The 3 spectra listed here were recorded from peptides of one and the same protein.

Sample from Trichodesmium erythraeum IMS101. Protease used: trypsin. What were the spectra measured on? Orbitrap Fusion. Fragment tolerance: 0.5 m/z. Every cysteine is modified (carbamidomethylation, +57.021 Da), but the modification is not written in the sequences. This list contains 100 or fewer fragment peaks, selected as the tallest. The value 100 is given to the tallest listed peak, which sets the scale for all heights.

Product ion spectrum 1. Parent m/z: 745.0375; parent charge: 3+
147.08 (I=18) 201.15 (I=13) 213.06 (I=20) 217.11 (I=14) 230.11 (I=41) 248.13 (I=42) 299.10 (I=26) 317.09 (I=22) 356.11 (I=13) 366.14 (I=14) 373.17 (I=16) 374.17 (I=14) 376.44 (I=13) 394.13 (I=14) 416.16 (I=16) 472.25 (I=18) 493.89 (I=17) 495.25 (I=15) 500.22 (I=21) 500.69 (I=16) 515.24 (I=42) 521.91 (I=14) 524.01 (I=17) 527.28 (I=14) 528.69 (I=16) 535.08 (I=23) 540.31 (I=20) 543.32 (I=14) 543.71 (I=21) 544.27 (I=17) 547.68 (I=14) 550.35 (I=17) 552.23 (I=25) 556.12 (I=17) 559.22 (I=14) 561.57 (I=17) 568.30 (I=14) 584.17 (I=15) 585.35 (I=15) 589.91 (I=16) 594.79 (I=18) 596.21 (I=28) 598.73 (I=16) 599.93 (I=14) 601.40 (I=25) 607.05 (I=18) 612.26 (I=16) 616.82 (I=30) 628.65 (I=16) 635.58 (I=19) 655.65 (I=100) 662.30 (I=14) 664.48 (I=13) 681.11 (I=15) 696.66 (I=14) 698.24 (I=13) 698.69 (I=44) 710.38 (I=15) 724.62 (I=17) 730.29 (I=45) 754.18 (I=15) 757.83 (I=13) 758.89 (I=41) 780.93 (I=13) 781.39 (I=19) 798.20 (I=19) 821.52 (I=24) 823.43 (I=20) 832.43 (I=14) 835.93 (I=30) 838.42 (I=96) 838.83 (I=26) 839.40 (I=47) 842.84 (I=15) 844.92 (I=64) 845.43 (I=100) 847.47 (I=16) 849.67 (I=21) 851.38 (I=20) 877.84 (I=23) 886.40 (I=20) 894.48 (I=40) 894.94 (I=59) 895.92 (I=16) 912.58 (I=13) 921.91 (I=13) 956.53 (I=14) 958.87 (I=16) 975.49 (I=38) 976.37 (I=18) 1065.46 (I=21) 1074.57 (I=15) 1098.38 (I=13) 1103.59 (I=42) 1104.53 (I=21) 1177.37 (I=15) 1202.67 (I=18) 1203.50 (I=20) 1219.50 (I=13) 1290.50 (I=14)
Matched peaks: {"147.08": "y1", "838.42": "y7", "975.49": "y8", "1103.59": "y9", "1202.67": "y10", "758.89": "y13 2+", "845.43": "y15 2+", "894.94": "y16 2+", "230.11": "b2", "317.09": "b3", "698.69": "b13 2+", "213.06": "b2-NH3", "299.10": "b3-H2O", "976.37": "y8 iso1", "1104.53": "y9 iso1"}
Peptide candidates:
1. DNSEVGDNSLVQHPNRPLNK, 99%

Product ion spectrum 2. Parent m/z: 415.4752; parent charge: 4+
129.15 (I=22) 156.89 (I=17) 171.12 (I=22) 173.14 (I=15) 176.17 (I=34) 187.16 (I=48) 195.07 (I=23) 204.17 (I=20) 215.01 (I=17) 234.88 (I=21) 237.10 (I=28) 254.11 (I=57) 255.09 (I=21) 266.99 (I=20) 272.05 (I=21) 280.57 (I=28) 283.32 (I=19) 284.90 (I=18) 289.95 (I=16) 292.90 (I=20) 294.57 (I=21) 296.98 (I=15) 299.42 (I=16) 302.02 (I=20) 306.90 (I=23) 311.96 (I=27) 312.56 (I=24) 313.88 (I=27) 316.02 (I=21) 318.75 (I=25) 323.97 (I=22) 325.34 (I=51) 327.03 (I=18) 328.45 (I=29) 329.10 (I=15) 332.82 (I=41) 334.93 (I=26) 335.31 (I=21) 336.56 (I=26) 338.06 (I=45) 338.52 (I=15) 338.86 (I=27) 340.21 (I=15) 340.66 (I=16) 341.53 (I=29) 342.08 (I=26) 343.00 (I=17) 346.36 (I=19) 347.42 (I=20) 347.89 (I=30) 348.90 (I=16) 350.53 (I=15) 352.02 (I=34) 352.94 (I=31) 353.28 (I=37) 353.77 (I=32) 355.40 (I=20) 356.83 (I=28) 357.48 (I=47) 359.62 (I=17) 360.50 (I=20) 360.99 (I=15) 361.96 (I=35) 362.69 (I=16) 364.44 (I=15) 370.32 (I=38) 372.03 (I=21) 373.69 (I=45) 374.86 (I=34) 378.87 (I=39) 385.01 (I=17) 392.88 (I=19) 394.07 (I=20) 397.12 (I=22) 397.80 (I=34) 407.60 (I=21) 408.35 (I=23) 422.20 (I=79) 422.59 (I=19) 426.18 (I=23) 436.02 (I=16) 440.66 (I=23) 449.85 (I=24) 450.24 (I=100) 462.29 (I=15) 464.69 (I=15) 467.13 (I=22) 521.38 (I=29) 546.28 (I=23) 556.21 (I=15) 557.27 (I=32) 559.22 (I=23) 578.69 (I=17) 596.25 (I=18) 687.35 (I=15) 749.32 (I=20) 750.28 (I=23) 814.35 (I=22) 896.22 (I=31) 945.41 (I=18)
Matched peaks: {"204.17": "y2", "749.32": "y7", "896.22": "y8", "254.11": "b2", "176.17": "b3 2+", "450.24": "b4", "129.15": "a1 or y1-H2O"}
Peptide candidates:
1. RPPVVTIM(ox)GHVDHGK, 95%

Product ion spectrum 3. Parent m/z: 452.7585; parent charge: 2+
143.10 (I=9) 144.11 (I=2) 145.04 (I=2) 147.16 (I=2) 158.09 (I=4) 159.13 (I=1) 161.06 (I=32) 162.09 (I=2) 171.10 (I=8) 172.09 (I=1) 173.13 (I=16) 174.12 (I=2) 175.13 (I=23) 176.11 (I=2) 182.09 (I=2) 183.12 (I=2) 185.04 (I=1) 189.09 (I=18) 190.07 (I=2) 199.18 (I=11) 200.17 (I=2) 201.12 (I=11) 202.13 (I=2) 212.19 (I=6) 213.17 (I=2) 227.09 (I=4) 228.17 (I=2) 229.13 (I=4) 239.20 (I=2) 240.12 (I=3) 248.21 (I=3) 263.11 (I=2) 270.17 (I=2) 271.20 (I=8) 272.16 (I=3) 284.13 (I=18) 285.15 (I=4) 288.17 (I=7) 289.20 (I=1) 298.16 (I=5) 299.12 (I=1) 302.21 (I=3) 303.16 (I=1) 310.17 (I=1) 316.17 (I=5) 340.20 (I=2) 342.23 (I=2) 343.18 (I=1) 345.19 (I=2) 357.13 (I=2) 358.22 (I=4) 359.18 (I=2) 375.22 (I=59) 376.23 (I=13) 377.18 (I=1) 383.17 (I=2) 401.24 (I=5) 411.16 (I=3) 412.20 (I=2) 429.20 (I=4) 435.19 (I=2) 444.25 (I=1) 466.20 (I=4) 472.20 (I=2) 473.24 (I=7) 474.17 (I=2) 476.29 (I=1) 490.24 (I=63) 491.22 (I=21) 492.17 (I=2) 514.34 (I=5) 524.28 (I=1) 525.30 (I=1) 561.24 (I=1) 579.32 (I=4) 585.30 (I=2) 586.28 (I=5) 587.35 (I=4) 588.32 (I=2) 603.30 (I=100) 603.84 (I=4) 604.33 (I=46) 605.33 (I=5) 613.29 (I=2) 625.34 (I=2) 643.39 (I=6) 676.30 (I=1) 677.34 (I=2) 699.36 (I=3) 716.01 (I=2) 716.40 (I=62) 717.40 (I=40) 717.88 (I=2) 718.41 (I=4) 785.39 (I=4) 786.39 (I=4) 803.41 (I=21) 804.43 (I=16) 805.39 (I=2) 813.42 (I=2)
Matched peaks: {"175.13": "y1", "288.17": "y2", "375.22": "y3", "490.24": "y4", "603.30": "y5", "716.40": "y6", "803.41": "y7", "189.09": "b2", "158.09": "y1-NH3", "270.17": "y2-H2O", "271.20": "y2-NH3", "358.22": "y3-NH3", "473.24": "y4-NH3", "586.28": "y5-NH3", "699.36": "y6-NH3", "785.39": "y7-H2O", "786.39": "y7-NH3", "171.10": "b2-H2O", "284.13": "b3-H2O", "161.06": "a2", "376.23": "y3 iso1", "474.17": "y4-NH3 iso1", "491.22": "y4 iso1"}
Peptide candidates:
1. TSLLDSIR, 99%

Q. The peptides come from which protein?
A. Translation initiation factor IF-2 (infB, Q10XM3).

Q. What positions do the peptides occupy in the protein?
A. DNSEVGDNSLVQHPNRPLNK (145-164), RPPVVTIMGHVDHGK (557-571), TSLLDSIR (572-579).

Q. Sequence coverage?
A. In residues: 43 of 1059, or 4%.